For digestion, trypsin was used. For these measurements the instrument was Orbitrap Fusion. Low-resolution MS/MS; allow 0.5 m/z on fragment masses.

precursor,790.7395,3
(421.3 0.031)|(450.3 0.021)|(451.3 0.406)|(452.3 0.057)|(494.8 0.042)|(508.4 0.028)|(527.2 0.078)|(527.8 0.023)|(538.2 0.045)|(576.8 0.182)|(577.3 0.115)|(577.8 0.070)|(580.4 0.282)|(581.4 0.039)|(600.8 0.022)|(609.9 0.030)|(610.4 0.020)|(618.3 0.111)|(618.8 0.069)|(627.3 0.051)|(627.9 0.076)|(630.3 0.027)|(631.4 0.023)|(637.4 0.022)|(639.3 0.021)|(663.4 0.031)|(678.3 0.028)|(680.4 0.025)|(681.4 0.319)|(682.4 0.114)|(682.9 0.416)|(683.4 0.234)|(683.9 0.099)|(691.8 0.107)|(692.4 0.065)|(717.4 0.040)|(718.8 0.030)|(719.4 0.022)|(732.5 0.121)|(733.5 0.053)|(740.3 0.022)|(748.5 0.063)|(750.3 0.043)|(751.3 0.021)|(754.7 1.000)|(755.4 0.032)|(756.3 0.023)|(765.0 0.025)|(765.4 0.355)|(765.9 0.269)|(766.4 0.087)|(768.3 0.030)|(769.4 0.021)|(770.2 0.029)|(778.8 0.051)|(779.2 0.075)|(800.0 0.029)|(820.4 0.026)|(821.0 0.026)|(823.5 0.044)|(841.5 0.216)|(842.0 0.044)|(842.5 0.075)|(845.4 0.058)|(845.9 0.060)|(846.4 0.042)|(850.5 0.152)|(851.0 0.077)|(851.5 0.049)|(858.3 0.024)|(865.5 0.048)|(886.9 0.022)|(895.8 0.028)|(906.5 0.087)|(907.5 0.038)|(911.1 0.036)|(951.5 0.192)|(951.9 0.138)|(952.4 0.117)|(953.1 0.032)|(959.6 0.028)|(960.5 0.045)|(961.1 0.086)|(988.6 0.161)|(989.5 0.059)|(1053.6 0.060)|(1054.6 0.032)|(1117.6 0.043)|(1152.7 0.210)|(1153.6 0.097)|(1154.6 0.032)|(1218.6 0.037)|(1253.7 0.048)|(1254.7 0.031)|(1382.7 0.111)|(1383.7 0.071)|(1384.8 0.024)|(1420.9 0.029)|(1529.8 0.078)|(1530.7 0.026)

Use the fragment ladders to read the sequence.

Precursor: m/z 790.7395; charge: 3+; neutral mass: 2369.197 Da.

With water plus a proton (19.018) as the starting point, the y ladder from the C-terminus reads:
y1 451.3: +432.3 = K(+304.21)
y2 580.4: +129.1 = E
y3 681.4: +101.0 = T
y4 841.5: +160.1 = C(+57.02)
y5 988.6: +147.1 = F
y6 1117.6: +129.0 = E
y7 1218.6: +101.0 = T
Last y -> MH+ (whole peptide): 1151.6 = an unread stretch

b series, N-terminal end first, starting from the mass of a proton (1.007):
b? 906.5: +905.5 = an unread stretch
b? 1053.6: +147.1 = F
b? 1152.7: +99.1 = V
b? 1253.7: +101.0 = T
b? 1382.7: +129.0 = E
b? 1529.8: +147.1 = F

The steps fix (905.5 Da)FVTEFC[Carbamidomethyl]TEK[TMTpro], where a mass stands for residues that they leave open.

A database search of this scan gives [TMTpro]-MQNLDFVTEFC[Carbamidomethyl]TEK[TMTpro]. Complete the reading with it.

905.5: [TMTpro]-MQNLD, 905.460 by calculation
Its calculated mass is 2369.189 Da, and the precursor gives 2369.197.

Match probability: 0.99
Peaks accounted for: 451.3 -> y1; 452.3 -> y1 iso1; 576.8 -> b7²⁺; 580.4 -> y2; 581.4 -> y2 iso1; 609.9 -> y7²⁺; 618.3 -> b8-H2O²⁺; 627.3 -> b8²⁺; 663.4 -> y3-H2O; 681.4 -> y3; 682.4 -> y3 iso1; 682.9 -> b9-H2O²⁺; 691.8 -> b9²⁺; 765.4 -> b10²⁺; 823.5 -> y4-H2O; 841.5 -> y4; 845.4 -> b11²⁺; 906.5 -> b5; 907.5 -> b5 iso1; 951.5 -> b13-H2O²⁺; 988.6 -> y5; 989.5 -> y5 iso1; 1053.6 -> b6; 1054.6 -> b6 iso1; 1117.6 -> y6; 1152.7 -> b7; 1153.6 -> b7 iso1; 1218.6 -> y7; 1253.7 -> b8; 1254.7 -> b8 iso1; 1382.7 -> b9; 1383.7 -> b9 iso1; 1529.8 -> b10; 1530.7 -> b10 iso1